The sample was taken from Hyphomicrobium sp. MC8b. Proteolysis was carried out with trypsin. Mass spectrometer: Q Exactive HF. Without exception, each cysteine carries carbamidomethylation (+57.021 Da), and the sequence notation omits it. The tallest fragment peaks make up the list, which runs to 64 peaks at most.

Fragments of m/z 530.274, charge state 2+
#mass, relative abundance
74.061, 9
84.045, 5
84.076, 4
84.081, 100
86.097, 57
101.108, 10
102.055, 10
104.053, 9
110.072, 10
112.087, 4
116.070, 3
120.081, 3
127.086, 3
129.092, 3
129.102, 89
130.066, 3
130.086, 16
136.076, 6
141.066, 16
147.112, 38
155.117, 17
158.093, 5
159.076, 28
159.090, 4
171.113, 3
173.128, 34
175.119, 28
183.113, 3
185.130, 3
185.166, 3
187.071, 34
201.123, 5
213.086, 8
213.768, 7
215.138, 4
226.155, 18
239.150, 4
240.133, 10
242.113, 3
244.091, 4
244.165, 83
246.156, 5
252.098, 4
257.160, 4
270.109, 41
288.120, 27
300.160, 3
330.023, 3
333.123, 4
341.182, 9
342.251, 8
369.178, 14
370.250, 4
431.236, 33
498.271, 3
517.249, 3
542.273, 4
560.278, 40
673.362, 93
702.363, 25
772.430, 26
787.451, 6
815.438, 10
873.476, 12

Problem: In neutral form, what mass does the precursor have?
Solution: Taking the proton mass 1.00728 off the m/z and then multiplying by 2 gives 1058.533 Da.

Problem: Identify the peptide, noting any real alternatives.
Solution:
- GETVIENAAR: confident

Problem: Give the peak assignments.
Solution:
  673.362 y6
  86.097 imm L/I
  270.109 b3-18
  560.278 y5
  187.071 b2
  173.128 int. TV-28
  431.236 y4
  175.119 y1
  159.076 a2
  288.120 b3
  772.430 y7
  369.178 b4-18
  873.476 y8
  102.055 imm E
  74.061 imm T
  201.123 int. TV
  84.045 imm E-18
  246.156 y2
  158.093 y1-17
  112.087 imm R-17
  244.091 int. EN
  183.113 int. TV-18

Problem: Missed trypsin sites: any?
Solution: None were missed.